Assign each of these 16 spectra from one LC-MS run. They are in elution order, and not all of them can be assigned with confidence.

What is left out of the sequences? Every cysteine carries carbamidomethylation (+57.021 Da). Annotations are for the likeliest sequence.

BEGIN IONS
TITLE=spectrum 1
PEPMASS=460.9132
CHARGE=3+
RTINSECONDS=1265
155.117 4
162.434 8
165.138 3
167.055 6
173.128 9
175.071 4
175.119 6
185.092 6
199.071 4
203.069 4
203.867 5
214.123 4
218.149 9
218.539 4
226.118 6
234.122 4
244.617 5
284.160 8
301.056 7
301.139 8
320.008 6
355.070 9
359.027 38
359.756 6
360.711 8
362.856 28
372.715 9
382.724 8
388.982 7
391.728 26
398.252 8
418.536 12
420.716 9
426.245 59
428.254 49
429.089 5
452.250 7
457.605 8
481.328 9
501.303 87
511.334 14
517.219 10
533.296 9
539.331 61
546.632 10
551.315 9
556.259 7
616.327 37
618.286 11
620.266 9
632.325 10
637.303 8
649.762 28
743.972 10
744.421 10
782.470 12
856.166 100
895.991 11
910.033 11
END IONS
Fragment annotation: y5 501.303; b5-H3PO4 539.331; b4-H3PO4 426.245; prec-H3PO4+++ 428.254; y6 616.327; b7-H3PO4++ 391.728; y7 744.421; y2 218.149; y7++ 372.715; b5 637.303; int(PSV) 284.160
Call: RSS(ph)IIKDPSVAK
Est. probability: 60%
Could also be: RS(ph)SIIKDPSVAK (confidence 30%)
The site of the modification is ambiguous.
Observed mass: 1379.718 Da

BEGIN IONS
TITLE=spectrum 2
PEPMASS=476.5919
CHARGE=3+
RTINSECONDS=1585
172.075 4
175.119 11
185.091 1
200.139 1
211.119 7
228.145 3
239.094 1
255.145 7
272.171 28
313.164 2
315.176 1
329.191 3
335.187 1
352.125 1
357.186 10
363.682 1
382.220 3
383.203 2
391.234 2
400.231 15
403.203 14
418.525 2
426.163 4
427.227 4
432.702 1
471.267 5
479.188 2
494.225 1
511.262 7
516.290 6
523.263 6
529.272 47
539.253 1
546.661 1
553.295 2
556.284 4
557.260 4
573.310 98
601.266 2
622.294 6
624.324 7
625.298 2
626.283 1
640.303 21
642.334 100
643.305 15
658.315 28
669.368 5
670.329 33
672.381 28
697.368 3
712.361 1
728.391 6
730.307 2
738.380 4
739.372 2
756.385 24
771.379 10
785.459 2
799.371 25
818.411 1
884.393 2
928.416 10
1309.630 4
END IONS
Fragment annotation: y5 573.310; y6 672.381; b7 756.385; b6 643.305; y3 403.203; y1 175.119; y4 516.290; a7 728.391; b7-H2O 738.380; y5-NH3 556.284; b6-H2O 625.298; b7-NH3 739.372; y7 785.459; b4-NH3++ 185.091; b2 200.139; b6-NH3 626.283
Call: AKEGEQLVGLNNR
Est. probability: 99%
Formula: C59H102N20O21
Error: +0.7 ppm
Matched intensity: 33%
Observed mass: 1426.754 Da

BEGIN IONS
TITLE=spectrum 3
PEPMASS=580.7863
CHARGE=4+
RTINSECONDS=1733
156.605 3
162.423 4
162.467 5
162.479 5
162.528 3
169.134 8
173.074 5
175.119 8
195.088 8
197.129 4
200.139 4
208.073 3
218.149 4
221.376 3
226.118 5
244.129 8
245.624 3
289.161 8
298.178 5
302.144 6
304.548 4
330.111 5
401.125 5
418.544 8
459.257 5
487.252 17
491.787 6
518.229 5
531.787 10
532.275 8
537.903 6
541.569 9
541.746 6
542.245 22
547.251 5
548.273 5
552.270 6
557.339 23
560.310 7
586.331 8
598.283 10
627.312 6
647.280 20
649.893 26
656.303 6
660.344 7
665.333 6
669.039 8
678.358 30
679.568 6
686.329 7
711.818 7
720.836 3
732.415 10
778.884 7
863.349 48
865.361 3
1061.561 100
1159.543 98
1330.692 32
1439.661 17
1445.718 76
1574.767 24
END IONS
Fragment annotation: y15 1445.718; y14 1330.692; y16 1574.767; b5 487.252; y8 732.415; b2 244.129; y16-H2O++ 778.884; b7-H2O 627.312; y10++ 491.787; b2-H2O 226.118; a5 459.257; y2 218.149; y2-H2O 200.139
Call: KDSGVASTEDSSSSHITAASIAAK
Est. probability: 90%
Formula: C94H158N28O40
Error: -1.3 ppm
Matched intensity: 25%
Observed mass: 2319.116 Da

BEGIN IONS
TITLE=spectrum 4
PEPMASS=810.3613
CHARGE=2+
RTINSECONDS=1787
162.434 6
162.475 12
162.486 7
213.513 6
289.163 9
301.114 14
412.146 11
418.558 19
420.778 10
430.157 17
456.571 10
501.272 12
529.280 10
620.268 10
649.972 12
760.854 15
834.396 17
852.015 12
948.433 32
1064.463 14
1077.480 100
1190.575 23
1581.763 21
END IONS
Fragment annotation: y9 1077.480; y8 948.433; y10 1190.575; b4 430.157; y7 834.396; b3 301.114; b4-H2O 412.146; y2 289.163
Call: DGQEIENSEETVNR
Est. probability: 90%
Formula: C63H102N20O30
Error: +0.6 ppm
Matched intensity: 56%
Observed mass: 1618.708 Da

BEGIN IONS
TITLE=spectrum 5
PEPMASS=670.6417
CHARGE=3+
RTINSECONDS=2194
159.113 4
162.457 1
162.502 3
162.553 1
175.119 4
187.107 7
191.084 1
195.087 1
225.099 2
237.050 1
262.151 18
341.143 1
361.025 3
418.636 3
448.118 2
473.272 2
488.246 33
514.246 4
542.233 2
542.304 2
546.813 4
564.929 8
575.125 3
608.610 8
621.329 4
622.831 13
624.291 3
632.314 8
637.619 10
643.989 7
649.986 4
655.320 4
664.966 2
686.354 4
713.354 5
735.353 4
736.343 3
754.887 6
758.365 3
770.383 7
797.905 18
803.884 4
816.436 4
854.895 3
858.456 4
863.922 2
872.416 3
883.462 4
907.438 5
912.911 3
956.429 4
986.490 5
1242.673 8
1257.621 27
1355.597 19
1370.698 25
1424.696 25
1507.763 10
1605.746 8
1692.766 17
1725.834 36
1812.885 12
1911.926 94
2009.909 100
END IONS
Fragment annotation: prec 2009.909; y15-H3PO4 1725.834; y4 488.246; y11-H3PO4 1257.621; b13-H3PO4 1424.696; y12-H3PO4 1370.698; y11 1355.597; y14-H3PO4++ 797.905; y2 262.151; y14 1692.766; y16-H3PO4 1812.885; y16+++ 637.619; y13-H3PO4 1507.763; y13 1605.746; y15+++ 608.610; y14+++ 564.929; b2 187.107; b6 655.320; y1 175.119; a2 159.113; a5 514.246; int(SH) 225.099; prec-NH3+++ 664.966; b5 542.233
Call: VSMSHITTLRDNS(ph)PESR
Est. probability: 95%
Formula: C78H133N26O32PS
Error: -0.2 ppm
Matched intensity: 63%
Observed mass: 2008.903 Da

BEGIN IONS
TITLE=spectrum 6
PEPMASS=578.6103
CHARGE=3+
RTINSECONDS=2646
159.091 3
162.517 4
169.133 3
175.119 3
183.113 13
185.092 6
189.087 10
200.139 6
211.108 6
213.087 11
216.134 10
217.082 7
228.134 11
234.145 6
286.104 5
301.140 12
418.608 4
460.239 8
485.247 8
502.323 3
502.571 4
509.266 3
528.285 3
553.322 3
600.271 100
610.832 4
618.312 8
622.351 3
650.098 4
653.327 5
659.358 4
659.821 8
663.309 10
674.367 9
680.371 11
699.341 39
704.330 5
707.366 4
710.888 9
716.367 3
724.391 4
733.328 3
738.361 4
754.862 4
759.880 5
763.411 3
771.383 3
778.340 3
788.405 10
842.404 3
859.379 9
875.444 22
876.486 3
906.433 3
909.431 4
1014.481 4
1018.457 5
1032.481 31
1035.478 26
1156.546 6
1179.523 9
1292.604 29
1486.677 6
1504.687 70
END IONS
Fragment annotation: b5 600.271; b6 699.341; y9 1035.478; y8 875.444; y7 788.405; b7 859.379; y6 674.367; b4 485.247; y9-NH3 1018.457; y7-NH3 771.383; y4 502.323
Call: DRVNDVCSNGDELIK
Est. probability: 99%
Formula: C69H116N22O28S
Error: +2.3 ppm
Matched intensity: 36%
Observed mass: 1732.809 Da

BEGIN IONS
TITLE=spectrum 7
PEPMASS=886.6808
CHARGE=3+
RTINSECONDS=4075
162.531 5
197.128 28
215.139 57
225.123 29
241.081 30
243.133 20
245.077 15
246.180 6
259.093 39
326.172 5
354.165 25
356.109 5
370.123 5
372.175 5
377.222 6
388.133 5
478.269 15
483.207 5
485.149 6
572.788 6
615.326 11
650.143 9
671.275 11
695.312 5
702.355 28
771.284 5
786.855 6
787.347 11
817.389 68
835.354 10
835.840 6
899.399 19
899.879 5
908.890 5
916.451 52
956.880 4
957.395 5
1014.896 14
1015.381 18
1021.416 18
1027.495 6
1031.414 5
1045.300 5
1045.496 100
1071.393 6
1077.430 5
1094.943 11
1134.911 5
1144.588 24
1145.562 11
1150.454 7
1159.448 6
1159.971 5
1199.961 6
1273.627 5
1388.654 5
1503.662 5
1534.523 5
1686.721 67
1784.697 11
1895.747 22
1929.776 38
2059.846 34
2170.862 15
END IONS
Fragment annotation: y9 1045.496; y7 817.389; y15-H3PO4 1686.721; a2 215.139; y8 916.451; int(EE) 259.093; y18-H3PO4 2059.846; int(EE-H2O) 241.081; b2-H2O 225.123; y6 702.355; b3-H2O 354.165; y10 1144.588; y16-H2O 1895.747; b2 243.133; int(ED) 245.077; y4 478.269; y17++ 1014.896; y5 615.326; y15 1784.697; y19-H3PO4++ 1094.943; y20-NH3++ 1199.961; y10++ 572.788; y9-H2O 1027.495; y20-H3PO4++ 1159.448; y14++ 835.840; y3 377.222; y14-H3PO4++ 786.855; y2 246.180; b4-H2O 483.207; y11 1273.627; y13 1503.662; int(EEE-H2O) 370.123; y12 1388.654; int(EEE) 388.133; y16++ 957.395; b3 372.175; y19-H2O++ 1134.911
Call: ELEEEDENS(ph)DDEVEVDSHTMVK
Est. probability: 99%
Formula: C103H161N26O52PS
Error: -0.2 ppm
Matched intensity: 74%
Observed mass: 2657.021 Da

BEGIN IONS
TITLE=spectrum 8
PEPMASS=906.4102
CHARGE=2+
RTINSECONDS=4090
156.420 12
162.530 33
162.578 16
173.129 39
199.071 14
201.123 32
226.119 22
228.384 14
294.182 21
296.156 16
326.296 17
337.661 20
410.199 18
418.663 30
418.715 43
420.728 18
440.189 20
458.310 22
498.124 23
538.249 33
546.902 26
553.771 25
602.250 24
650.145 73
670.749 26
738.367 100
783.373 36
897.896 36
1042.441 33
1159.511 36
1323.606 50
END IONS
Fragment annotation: y6 738.367; y11 1323.606; y13++ 783.373; prec-NH3++ 897.896; y4 538.249; y2 294.182
Call: MDKNNDDQISLDEFK
Est. probability: 90%
Formula: C75H118N20O30S
Error: +0.8 ppm
Matched intensity: 30%
Observed mass: 1810.806 Da

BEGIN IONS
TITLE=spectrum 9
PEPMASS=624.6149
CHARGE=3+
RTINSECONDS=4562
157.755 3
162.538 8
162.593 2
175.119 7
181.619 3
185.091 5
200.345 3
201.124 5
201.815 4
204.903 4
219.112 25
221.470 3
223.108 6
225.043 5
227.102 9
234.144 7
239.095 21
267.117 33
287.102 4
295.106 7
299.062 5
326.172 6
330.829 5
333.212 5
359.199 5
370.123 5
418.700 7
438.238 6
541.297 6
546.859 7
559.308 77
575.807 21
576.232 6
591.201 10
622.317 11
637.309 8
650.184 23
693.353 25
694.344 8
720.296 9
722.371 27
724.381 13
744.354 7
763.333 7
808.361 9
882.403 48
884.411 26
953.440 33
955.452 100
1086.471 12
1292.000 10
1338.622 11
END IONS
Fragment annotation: y5 559.308; y7 882.403; y8 953.440; y6 722.371; b8-H3PO4 693.353; b7-H3PO4 622.317; b7 720.296; y2 234.144; int(PEV) 326.172; y5-H2O 541.297; y3 333.212; b2 185.091
Call: SPT(ph)PLSGAQACYPEVSK
Est. probability: 70%
Could also be: SPTPLS(ph)GAQACYPEVSK (confidence 15%); S(ph)PTPLSGAQACYPEVSK (confidence 15%)
The site of the modification is ambiguous.
Observed mass: 1870.823 Da

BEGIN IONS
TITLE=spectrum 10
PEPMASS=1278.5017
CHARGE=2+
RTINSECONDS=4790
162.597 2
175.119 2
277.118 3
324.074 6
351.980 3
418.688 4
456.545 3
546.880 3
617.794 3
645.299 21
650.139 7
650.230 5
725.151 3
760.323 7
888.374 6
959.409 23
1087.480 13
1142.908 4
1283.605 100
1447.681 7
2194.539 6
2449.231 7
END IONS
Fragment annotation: y11 1283.605; y5 645.299; y9 1087.480; y6 760.323; b5 650.230; b2 277.118; y1 175.119
Call: FEEEDDDDDYPVQAQDGSYYR
Est. probability: 90%
Formula: C109H146N26O46
Error: +0.2 ppm
Matched intensity: 63%
Observed mass: 2554.989 Da

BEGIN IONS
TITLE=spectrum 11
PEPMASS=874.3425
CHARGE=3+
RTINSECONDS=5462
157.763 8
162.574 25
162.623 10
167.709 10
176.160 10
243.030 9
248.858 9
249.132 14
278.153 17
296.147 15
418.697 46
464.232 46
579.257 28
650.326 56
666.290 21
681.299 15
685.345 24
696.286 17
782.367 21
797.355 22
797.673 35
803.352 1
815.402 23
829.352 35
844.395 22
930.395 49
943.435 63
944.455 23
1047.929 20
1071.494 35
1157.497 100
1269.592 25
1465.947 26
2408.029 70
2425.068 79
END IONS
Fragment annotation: y10-H3PO4 1157.497; b8 943.435; y7 930.395; y3 464.232; b9 1071.494; y6 829.352; y4 579.257; b6 685.345; y5 666.290; y2 278.153
Call: KVAEQEEEQS(ph)QGS(ph)TTYSDWMK
Est. probability: 80%
Could also be: KVAEQEEEQS(ph)QGST(ph)TYSDWMK (confidence 15%)
The site of the modification is ambiguous.
Observed mass: 2620.006 Da

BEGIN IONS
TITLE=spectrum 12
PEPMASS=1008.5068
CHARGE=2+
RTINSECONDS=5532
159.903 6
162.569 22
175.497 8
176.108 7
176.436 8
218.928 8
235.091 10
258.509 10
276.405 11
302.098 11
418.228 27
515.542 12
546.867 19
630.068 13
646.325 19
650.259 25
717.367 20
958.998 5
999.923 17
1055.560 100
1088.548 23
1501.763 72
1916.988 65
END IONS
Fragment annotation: y10 1055.560; y14 1501.763; y4 418.228; y7 717.367; y6 646.325
Call: ASAPTSPYSVPQIAPMPSSK
Est. probability: 90%
Formula: C89H142N22O29S
Error: -2.1 ppm
Matched intensity: 46%
Observed mass: 2014.999 Da

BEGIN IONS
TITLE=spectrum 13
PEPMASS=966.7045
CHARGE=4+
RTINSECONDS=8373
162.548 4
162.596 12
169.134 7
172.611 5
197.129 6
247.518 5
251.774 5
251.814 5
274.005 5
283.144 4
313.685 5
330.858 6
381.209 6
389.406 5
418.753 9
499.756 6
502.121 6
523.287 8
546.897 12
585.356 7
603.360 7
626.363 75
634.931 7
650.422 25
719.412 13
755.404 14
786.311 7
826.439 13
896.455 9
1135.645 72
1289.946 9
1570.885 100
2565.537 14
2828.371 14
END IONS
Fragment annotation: y16 1570.885; y6 626.363; y11 1135.645; y7 755.404; y8 826.439; int(VP-CO) 169.134; int(VP) 197.129; y6++ 313.685
Call: DFDTSDGAGPTSNDEDSEAVPVSPPVAAPVLAEPPSGIR
Est. probability: 60%
Observed mass: 3862.789 Da

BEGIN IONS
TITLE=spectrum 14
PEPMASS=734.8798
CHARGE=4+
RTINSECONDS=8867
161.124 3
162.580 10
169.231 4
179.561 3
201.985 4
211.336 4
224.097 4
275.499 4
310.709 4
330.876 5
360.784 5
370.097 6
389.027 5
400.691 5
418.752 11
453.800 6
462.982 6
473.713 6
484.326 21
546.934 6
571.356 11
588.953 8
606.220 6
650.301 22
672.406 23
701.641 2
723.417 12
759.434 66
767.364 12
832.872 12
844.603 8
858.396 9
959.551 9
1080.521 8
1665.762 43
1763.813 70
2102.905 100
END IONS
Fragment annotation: b16 1763.813; y7 759.434; y6 672.406; y4 484.326; b15++ 832.872; b14++ 767.364; y5 571.356; y9 959.551; b20-H2O++ 1080.521
Call: KSEEEVDMDKVTAAMVLTSLSTSPLVR
Est. probability: 90%
Formula: C124H214N32O45S2
Error: +0.6 ppm
Matched intensity: 43%
Observed mass: 2935.490 Da

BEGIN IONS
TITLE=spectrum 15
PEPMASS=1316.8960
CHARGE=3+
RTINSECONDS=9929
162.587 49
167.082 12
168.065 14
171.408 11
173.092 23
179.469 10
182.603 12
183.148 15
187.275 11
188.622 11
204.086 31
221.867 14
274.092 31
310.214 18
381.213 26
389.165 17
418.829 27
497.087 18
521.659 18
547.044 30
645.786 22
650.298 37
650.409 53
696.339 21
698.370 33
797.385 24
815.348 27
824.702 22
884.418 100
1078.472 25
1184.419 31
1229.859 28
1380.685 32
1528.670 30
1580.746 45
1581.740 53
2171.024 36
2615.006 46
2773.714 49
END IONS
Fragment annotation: y7 884.418; y13 isotope 1581.740; y13 1580.746; b7 698.370; y3 381.213; y6 797.385; b2 173.092; y5 696.339; int(PLV) 310.214; b4 389.165
Call: TAESPLVSSGEADHENLAS(ph)S(ph)PEPEEELVSTWESFK
Est. probability: 20%
Could also be: TAESPLVSS(ph)GEADHENLASS(ph)PEPEEELVSTWESFK (confidence 15%); TAESPLVS(ph)SGEADHENLASS(ph)PEPEEELVSTWESFK (confidence 10%)
The site of the modification is ambiguous.
Observed mass: 3947.666 Da

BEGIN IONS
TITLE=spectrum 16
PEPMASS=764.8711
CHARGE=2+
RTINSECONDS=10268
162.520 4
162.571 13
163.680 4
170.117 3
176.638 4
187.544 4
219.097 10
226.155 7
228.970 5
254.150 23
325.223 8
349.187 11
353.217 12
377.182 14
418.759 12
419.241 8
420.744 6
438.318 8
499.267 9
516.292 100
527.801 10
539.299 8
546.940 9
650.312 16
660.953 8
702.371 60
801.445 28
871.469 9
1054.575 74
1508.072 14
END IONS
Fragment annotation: y4 516.292; y9 1054.575; y5 702.371; y6 801.445; int(VPG) 254.150; b4-H3PO4 377.182; int(VPGV) 353.217; y9++ 527.801; y4-NH3 499.267; int(PGVVW) 539.299; y3 419.241
Call: (pyro)-QPS(ph)VPGVVWPPFR
Est. probability: 90%
Formula: C71H102N17O19P
Error: +0.1 ppm
Matched intensity: 69%
Observed mass: 1527.728 Da

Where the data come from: The sample was obtained from Carassius carassius. Brain tissue lysed, acetone-precipitated, reduced, alkylated and trypsin-digested; phosphopeptides enriched on TiO2; nano-LC C18 50 cm, 180 min gradient; Q Exactive data-dependent top-10 HCD, label-free quantitation. The sample: material: brain; extract: phosphopeptides (TiO2 enrichment). Proteolytic enzyme: trypsin. Acquisition instrument: Q Exactive.